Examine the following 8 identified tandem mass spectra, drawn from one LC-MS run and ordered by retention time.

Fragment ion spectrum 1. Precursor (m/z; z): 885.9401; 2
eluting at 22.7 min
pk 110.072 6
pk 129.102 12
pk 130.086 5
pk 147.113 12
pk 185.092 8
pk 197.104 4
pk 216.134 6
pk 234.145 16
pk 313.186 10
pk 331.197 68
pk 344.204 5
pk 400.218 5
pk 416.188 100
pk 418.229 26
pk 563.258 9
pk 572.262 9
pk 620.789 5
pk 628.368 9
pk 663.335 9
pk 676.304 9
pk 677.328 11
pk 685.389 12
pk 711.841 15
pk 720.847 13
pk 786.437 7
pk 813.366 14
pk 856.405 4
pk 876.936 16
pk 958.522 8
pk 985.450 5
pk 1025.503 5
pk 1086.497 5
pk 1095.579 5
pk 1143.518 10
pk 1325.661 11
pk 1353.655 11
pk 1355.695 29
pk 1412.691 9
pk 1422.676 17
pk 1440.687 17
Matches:
#1 GRSDPYHATTGPLSPSK: firm
Explained intensity: 96%
Species: Mus musculus
Residues whose order the peaks leave open: G1-D4, P5-Y6, A8-T9
Ions assigned:
pk 110.072 6 Imm-H
pk 129.102 12 y1-H2O
pk 130.086 5 y1-NH3
pk 147.113 12 y1
pk 185.092 8 int SP
pk 197.104 4 b2-NH3
pk 216.134 6 y2-H2O
pk 234.145 16 y2
pk 313.186 10 y3-H2O
pk 331.197 68 y3
pk 344.204 5 ?
pk 400.218 5 y4-H2O
pk 416.188 100 b4
pk 418.229 26 y4
pk 563.258 9 b11-H2O++
pk 572.262 9 b11++
pk 620.789 5 b12++
pk 628.368 9 y6
pk 663.335 9 ?
pk 676.304 9 b6
pk 677.328 11 b13++
pk 685.389 12 y7
pk 711.841 15 b14-H2O++
pk 720.847 13 b14++
pk 786.437 7 y8
pk 813.366 14 b7
pk 856.405 4 ?
pk 876.936 16 precursor-H2O++
pk 958.522 8 y10
pk 985.450 5 b9
pk 1025.503 5 ?
pk 1086.497 5 b10
pk 1095.579 5 y11
pk 1143.518 10 b11
pk 1325.661 11 a13
pk 1353.655 11 b13
pk 1355.695 29 y13
pk 1412.691 9 a14
pk 1422.676 17 b14-H2O
pk 1440.687 17 b14

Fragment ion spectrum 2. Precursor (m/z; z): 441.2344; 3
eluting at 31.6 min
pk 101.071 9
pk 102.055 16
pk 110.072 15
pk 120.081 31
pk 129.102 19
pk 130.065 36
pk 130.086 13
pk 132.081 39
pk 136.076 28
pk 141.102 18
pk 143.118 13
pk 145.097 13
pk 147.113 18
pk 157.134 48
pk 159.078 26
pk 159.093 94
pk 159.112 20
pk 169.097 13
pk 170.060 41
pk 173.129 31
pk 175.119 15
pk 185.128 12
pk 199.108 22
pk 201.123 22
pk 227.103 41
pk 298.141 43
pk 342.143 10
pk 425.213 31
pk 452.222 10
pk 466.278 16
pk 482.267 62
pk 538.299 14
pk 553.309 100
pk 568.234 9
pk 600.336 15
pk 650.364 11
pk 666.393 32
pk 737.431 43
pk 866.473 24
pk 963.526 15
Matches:
#1 WTAPEAISYRK: firm
Explained intensity: 67%
Residues whose order the peaks leave open: W1-A3, Y9-R10
Ions assigned:
pk 101.071 9 ?
pk 102.055 16 Imm-E
pk 110.072 15 ?
pk 120.081 31 ?
pk 129.102 19 y1-H2O
pk 130.065 36 ?
pk 130.086 13 y1-NH3
pk 132.081 39 ?
pk 136.076 28 Imm-Y
pk 141.102 18 int AP-CO
pk 143.118 13 ?
pk 145.097 13 ?
pk 147.113 18 y1
pk 157.134 48 int AI-CO
pk 159.078 26 ?
pk 159.093 94 Imm-W
pk 159.112 20 ?
pk 169.097 13 int AP
pk 170.060 41 ?
pk 173.129 31 int IS-CO
pk 175.119 15 ?
pk 185.128 12 int AI
pk 199.108 22 int PE-CO
pk 201.123 22 int IS
pk 227.103 41 int PE
pk 298.141 43 int APE
pk 342.143 10 ?
pk 425.213 31 ?
pk 452.222 10 ?
pk 466.278 16 y3
pk 482.267 62 y8++
pk 538.299 14 ?
pk 553.309 100 y4
pk 568.234 9 ?
pk 600.336 15 ?
pk 650.364 11 ?
pk 666.393 32 y5
pk 737.431 43 y6
pk 866.473 24 y7
pk 963.526 15 y8

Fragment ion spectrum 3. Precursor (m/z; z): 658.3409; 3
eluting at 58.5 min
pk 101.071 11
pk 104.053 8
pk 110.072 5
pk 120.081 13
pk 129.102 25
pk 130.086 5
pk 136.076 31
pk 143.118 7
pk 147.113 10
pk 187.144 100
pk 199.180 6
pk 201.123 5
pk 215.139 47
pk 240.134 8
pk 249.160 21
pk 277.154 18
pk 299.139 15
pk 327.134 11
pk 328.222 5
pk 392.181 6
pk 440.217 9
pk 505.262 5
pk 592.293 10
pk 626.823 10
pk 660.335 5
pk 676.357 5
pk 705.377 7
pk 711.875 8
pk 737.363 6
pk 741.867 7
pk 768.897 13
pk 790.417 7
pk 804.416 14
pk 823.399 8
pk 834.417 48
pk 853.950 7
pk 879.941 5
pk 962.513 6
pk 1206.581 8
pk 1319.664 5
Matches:
#1 TLIYYLDEKPPQFSMK: firm
Explained intensity: 79%
Species: Mus musculus
Residues whose order the peaks leave open: T1-L2, D7-E8, P11-M15
Ions assigned:
pk 101.071 11 Imm-Q
pk 104.053 8 Imm-M
pk 110.072 5 ?
pk 120.081 13 Imm-F
pk 129.102 25 y1-H2O
pk 130.086 5 y1-NH3
pk 136.076 31 Imm-Y
pk 143.118 7 ?
pk 147.113 10 y1
pk 187.144 100 a2
pk 199.180 6 ?
pk 201.123 5 ?
pk 215.139 47 b2
pk 240.134 8 ?
pk 249.160 21 int IY-CO
pk 277.154 18 int IY
pk 299.139 15 int YY-CO
pk 327.134 11 int YY
pk 328.222 5 b3
pk 392.181 6 int YLD
pk 440.217 9 int IYY
pk 505.262 5 ?
pk 592.293 10 ?
pk 626.823 10 ?
pk 660.335 5 y11++
pk 676.357 5 ?
pk 705.377 7 ?
pk 711.875 8 ?
pk 737.363 6 y6
pk 741.867 7 y12++
pk 768.897 13 ?
pk 790.417 7 ?
pk 804.416 14 ?
pk 823.399 8 y13++
pk 834.417 48 y7
pk 853.950 7 ?
pk 879.941 5 y14++
pk 962.513 6 y8
pk 1206.581 8 y10
pk 1319.664 5 y11

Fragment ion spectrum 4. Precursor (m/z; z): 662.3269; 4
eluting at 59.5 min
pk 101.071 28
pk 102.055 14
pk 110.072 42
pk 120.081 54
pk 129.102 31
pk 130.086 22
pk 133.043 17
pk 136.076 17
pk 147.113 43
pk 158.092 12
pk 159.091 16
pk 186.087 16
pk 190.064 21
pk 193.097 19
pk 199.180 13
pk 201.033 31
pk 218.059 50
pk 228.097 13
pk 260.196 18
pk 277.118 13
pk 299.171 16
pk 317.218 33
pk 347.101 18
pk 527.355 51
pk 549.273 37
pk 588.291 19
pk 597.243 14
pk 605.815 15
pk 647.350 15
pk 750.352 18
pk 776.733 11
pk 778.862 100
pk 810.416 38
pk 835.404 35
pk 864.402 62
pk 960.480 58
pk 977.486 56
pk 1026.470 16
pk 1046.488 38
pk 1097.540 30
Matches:
#1 GC[+57.0215]TLRFELLGC[+57.0215]ELHGC[+57.0215]SEPLGLK: firm
Explained intensity: 77%
Species: Mus musculus
Residues whose order the peaks leave open: G1-C2, L4-R5, F6-E7, C11-E12, G15-E18, P19-L20
Ions assigned:
pk 101.071 28 ?
pk 102.055 14 Imm-E
pk 110.072 42 Imm-H
pk 120.081 54 Imm-F
pk 129.102 31 y1-H2O
pk 130.086 22 y1-NH3
pk 133.043 17 Imm-C(cam)
pk 136.076 17 ?
pk 147.113 43 y1
pk 158.092 12 ?
pk 159.091 16 ?
pk 186.087 16 ?
pk 190.064 21 a2
pk 193.097 19 ?
pk 199.180 13 ?
pk 201.033 31 ?
pk 218.059 50 b2
pk 228.097 13 ?
pk 260.196 18 y2
pk 277.118 13 int FE
pk 299.171 16 ?
pk 317.218 33 y3
pk 347.101 18 int GC[+57.0215]E
pk 527.355 51 y5
pk 549.273 37 y10++
pk 588.291 19 b5
pk 597.243 14 ?
pk 605.815 15 y11++
pk 647.350 15 ?
pk 750.352 18 y13++
pk 776.733 11 y20+++
pk 778.862 100 y14++
pk 810.416 38 y21+++
pk 835.404 35 y15++
pk 864.402 62 b7
pk 960.480 58 y9
pk 977.486 56 b8
pk 1026.470 16 ?
pk 1046.488 38 ?
pk 1097.540 30 y10

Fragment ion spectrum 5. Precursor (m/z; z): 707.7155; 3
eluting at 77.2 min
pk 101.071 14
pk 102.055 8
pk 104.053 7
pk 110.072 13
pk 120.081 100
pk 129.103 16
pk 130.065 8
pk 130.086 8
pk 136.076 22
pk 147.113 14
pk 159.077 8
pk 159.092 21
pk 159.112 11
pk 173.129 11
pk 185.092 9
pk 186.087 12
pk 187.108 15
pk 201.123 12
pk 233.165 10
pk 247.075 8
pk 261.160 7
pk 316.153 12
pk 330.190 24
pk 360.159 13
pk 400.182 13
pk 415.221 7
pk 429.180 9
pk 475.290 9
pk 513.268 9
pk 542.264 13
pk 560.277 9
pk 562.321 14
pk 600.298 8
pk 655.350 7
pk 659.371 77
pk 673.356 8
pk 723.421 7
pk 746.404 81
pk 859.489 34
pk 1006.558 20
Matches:
#1 VSLDMLLGTGQFLSPSSQIK: good
Explained intensity: 81%
Species: Mus musculus
Residues whose order the peaks leave open: V1-S2, L3-D4, M5-Q11, S17-I19
Ions assigned:
pk 101.071 14 Imm-Q
pk 102.055 8 ?
pk 104.053 7 Imm-M
pk 110.072 13 ?
pk 120.081 100 Imm-F
pk 129.103 16 y1-H2O
pk 130.065 8 ?
pk 130.086 8 y1-NH3
pk 136.076 22 ?
pk 147.113 14 y1
pk 159.077 8 int GT
pk 159.092 21 ?
pk 159.112 11 a2
pk 173.129 11 int SL-CO
pk 185.092 9 int SP
pk 186.087 12 int GQ
pk 187.108 15 b2
pk 201.123 12 int SL
pk 233.165 10 int FL-CO
pk 247.075 8 int DM
pk 261.160 7 int FL
pk 316.153 12 int SLD
pk 330.190 24 y6++
pk 360.159 13 int LDM
pk 400.182 13 int PSSQ
pk 415.221 7 b4
pk 429.180 9 ?
pk 475.290 9 y4
pk 513.268 9 int PSSQI
pk 542.264 13 ?
pk 560.277 9 ?
pk 562.321 14 y5
pk 600.298 8 ?
pk 655.350 7 ?
pk 659.371 77 y6
pk 673.356 8 ?
pk 723.421 7 ?
pk 746.404 81 y7
pk 859.489 34 y8
pk 1006.558 20 y9

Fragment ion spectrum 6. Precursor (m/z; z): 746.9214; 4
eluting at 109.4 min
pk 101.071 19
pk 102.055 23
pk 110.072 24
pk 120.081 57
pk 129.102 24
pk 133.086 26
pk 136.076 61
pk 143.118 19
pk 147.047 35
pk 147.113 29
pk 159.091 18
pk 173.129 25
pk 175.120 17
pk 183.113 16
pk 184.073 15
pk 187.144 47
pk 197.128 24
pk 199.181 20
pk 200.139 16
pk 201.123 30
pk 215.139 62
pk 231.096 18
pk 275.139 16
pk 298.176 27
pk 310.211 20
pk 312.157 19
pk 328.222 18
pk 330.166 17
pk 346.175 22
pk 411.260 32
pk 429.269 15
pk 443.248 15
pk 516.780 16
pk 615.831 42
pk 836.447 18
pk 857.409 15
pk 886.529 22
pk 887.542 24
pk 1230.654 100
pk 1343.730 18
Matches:
#1 VTEILTTAGDVITLTIIPTVIYEHMIK: good
Explained intensity: 53%
Species: Mus musculus
Residues whose order the peaks leave open: V1-T2, L5-I16, P18-T19, V20-I26
Ions assigned:
pk 101.071 19 ?
pk 102.055 23 Imm-E
pk 110.072 24 Imm-H
pk 120.081 57 ?
pk 129.102 24 y1-H2O
pk 133.086 26 ?
pk 136.076 61 Imm-Y
pk 143.118 19 ?
pk 147.047 35 ?
pk 147.113 29 y1
pk 159.091 18 ?
pk 173.129 25 a2
pk 175.120 17 ?
pk 183.113 16 b2-H2O
pk 184.073 15 ?
pk 187.144 47 ?
pk 197.128 24 ?
pk 199.181 20 ?
pk 200.139 16 ?
pk 201.123 30 b2
pk 215.139 62 ?
pk 231.096 18 ?
pk 275.139 16 ?
pk 298.176 27 int PTV
pk 310.211 20 int ILT-H2O
pk 312.157 19 b3-H2O
pk 328.222 18 int ILT
pk 330.166 17 b3
pk 346.175 22 ?
pk 411.260 32 int IPTV
pk 429.269 15 int ILTT
pk 443.248 15 b4
pk 516.780 16 y8++
pk 615.831 42 y10++
pk 836.447 18 ?
pk 857.409 15 ?
pk 886.529 22 ?
pk 887.542 24 ?
pk 1230.654 100 y10
pk 1343.730 18 y11

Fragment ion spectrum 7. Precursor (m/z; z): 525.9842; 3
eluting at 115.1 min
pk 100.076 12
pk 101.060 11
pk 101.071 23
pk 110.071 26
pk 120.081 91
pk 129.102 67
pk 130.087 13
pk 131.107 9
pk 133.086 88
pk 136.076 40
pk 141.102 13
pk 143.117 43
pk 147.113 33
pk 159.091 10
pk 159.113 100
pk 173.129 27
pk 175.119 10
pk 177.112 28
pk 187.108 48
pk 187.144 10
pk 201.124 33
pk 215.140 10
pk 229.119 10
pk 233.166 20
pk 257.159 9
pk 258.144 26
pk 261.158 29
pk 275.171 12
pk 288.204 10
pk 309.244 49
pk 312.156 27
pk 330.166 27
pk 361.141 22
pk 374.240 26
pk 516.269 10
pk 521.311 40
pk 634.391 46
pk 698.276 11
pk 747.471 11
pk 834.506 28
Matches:
#1 SVIDTLLSLLFVQK: firm
Explained intensity: 65%
Species: Mus musculus
Residues whose order the peaks leave open: S1-V2, I3-T5
Ions assigned:
pk 100.076 12 ?
pk 101.060 11 ?
pk 101.071 23 Imm-Q
pk 110.071 26 ?
pk 120.081 91 Imm-F
pk 129.102 67 y1-H2O
pk 130.087 13 y1-NH3
pk 131.107 9 ?
pk 133.086 88 ?
pk 136.076 40 ?
pk 141.102 13 ?
pk 143.117 43 ?
pk 147.113 33 y1
pk 159.091 10 ?
pk 159.113 100 a2
pk 173.129 27 int LS-CO
pk 175.119 10 ?
pk 177.112 28 ?
pk 187.108 48 b2
pk 187.144 10 int TL-CO
pk 201.124 33 int LS
pk 215.140 10 int TL
pk 229.119 10 int ID
pk 233.166 20 ?
pk 257.159 9 y2-H2O
pk 258.144 26 y2-NH3
pk 261.158 29 y4++
pk 275.171 12 y2
pk 288.204 10 ?
pk 309.244 49 ?
pk 312.156 27 int IDT-H2O
pk 330.166 27 int IDT
pk 361.141 22 ?
pk 374.240 26 y3
pk 516.269 10 b5
pk 521.311 40 y4
pk 634.391 46 y5
pk 698.276 11 ?
pk 747.471 11 y6
pk 834.506 28 y7

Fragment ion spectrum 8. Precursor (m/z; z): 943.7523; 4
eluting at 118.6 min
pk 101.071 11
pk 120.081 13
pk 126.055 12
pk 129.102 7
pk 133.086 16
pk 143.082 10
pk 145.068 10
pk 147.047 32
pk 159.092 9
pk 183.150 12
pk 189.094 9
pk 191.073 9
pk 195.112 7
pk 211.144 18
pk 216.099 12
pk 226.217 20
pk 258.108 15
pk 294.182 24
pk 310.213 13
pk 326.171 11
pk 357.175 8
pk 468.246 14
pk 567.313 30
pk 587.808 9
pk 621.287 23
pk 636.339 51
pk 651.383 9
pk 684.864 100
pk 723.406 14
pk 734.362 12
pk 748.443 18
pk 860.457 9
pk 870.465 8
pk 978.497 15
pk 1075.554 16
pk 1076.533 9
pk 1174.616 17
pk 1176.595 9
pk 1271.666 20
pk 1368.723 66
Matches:
#1 AADPLVGVFLWGVAHSINELSQVPPPVMLLPDDFK: good
Explained intensity: 74%
Residues whose order the peaks leave open: P4-L5, G7-V8, L10-V23, P26-V27, M28-L30, P31-D33, F34-K35
Ions assigned:
pk 101.071 11 Imm-Q
pk 120.081 13 Imm-F
pk 126.055 12 ?
pk 129.102 7 y1-H2O
pk 133.086 16 ?
pk 143.082 10 b2
pk 145.068 10 ?
pk 147.047 32 ?
pk 159.092 9 Imm-W
pk 183.150 12 int PL-CO
pk 189.094 9 ?
pk 191.073 9 ?
pk 195.112 7 int PP
pk 211.144 18 int PL
pk 216.099 12 int SQ
pk 226.217 20 ?
pk 258.108 15 b3
pk 294.182 24 y2
pk 310.213 13 int PLV
pk 326.171 11 int DPL
pk 357.175 8 int INE
pk 468.246 14 b5
pk 567.313 30 b6
pk 587.808 9 y10++
pk 621.287 23 y5
pk 636.339 51 y11++
pk 651.383 9 ?
pk 684.864 100 y12++
pk 723.406 14 b8
pk 734.362 12 ?
pk 748.443 18 ?
pk 860.457 9 ?
pk 870.465 8 b9
pk 978.497 15 y8
pk 1075.554 16 ?
pk 1076.533 9 ?
pk 1174.616 17 y10
pk 1176.595 9 ?
pk 1271.666 20 y11
pk 1368.723 66 y12

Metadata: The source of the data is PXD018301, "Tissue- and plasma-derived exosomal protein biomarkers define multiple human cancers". Organisms in this study: Homo sapiens and Mus musculus. Recorded for this sample: strain: 4T1 (breast cancer cell line); material: exosomes from cell culture supernatant; extract: sequential ultracentrifugation, tryptic digest. The protease here was trypsin. For these spectra the fragmentation method was HCD.